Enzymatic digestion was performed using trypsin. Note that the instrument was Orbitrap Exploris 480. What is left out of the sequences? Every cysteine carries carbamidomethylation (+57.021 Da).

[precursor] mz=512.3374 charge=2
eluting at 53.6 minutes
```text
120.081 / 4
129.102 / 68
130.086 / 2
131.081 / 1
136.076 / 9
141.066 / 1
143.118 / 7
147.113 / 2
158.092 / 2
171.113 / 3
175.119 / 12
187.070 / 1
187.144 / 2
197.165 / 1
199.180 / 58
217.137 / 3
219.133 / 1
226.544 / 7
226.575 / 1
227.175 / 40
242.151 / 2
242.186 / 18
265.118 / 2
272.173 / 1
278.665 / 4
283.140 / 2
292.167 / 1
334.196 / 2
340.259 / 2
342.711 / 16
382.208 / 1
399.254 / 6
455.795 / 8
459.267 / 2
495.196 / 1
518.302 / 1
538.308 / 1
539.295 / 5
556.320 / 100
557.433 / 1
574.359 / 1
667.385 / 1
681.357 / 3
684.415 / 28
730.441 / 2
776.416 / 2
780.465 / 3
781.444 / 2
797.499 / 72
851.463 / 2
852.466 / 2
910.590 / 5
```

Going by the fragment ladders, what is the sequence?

The uncharged mass of the precursor at m/z 512.3374 (2+) is 1022.660 Da.

y ions, from the C-terminus, starting at water plus a proton (19.018):
y1 175.119: +156.101 = R
y ion 459.267: +284.148 = a gap that may be Q + R (this step gives no order)
y ion 556.320: +97.053 = P
y ion 684.415: +128.095 = K
y ion 797.499: +113.084 = L/I
y ion 910.590: +113.091 = L/I
Going from the last y ion to the whole peptide (MH+): 113.08 = L/I

Stepping through the b ions from the N-terminus, beginning from a proton (1.007):
b2 227.175: +226.168 = tentatively L/I + L/I
b3 340.259: +113.084 = L/I

What the steps support is LLLKP(284.148 Da)R; they leave the rest open. Read L as L or I.

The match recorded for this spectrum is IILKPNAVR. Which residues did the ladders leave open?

The gap of 284.148 is NAV, calculated 284.148.
Its calculated mass is 1022.660 Da, and the precursor gives 1022.660.

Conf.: firm
Labelled peaks:
* 556.320 = y5
* 797.499 = y7
* 199.180 = a2
* 227.175 = b2
* 684.415 = y6
* 242.186 = LK internal
* 342.711 = y6²⁺
* 175.119 = y1
* 455.795 = y8²⁺
* 143.118 = AV-CO internal
* 399.254 = y7²⁺
* 539.295 = y5-NH3
* 910.590 = y8
* 278.665 = y5²⁺
* 171.113 = AV internal
* 780.465 = y7-NH3
* 459.267 = y4
* 334.196 = y6-NH3²⁺
* 283.140 = PNA internal
* 340.259 = b3
* 158.092 = y1-NH3
* 382.208 = PNAV internal
* 667.385 = y6-NH3